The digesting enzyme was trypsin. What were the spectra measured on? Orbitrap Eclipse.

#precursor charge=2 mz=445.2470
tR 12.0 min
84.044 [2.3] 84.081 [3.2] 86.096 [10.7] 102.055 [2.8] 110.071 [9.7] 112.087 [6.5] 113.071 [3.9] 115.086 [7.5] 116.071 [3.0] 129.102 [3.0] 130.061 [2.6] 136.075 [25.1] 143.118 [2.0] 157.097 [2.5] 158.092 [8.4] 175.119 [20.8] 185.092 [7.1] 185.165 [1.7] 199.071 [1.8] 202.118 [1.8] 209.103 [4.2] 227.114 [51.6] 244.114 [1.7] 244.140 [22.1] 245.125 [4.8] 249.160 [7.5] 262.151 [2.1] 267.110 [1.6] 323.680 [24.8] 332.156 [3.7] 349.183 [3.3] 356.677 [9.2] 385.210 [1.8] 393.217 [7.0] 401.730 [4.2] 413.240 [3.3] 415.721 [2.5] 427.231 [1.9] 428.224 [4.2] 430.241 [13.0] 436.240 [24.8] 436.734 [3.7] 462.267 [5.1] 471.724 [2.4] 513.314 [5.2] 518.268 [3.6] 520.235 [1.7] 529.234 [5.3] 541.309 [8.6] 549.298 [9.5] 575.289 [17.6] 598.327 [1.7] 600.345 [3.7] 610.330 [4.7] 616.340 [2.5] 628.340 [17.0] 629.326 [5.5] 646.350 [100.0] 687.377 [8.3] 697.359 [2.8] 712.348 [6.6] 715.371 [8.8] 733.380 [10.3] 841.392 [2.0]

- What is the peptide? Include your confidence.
  SRPSLSSR (near certain, 99%)

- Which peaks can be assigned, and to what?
  86.096 = immonium L/I | 112.087 = immonium R-NH3 | 157.097 = PS-CO internal | 158.092 = y1-NH3 | 175.119 = y1 | 185.092 = PS internal | 227.114 = b2-NH3 | 244.140 = b2 | 245.125 = y2-NH3 | 262.151 = y2 | 323.680 = y6 2+ | 332.156 = y3-NH3 | 349.183 = y3 | 385.210 = PSLS internal | 393.217 = y7-NH3 2+ | 401.730 = y7 2+ | 428.224 = b4 | 436.240 = prec-H2O 2+ | 436.734 = prec-NH3 2+ | 462.267 = y4 | 513.314 = a5 | 541.309 = b5 | 549.298 = y5 | 600.345 = a6 | 610.330 = b6-H2O | 628.340 = b6 | 629.326 = y6-NH3 | 646.350 = y6 | 687.377 = a7 | 697.359 = b7-H2O | 715.371 = b7

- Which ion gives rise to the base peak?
  What appears at m/z 646.350 is y6, namely the last 6 residues (PSLSSR), charge 1+.

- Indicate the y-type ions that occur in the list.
  y1, y2, y3, y4, y5, y6 and y7.

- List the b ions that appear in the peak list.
  b2, b4, b5, b6 and b7.

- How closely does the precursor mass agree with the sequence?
  The m/z calculates to 445.2461, so the error is +1.9 ppm.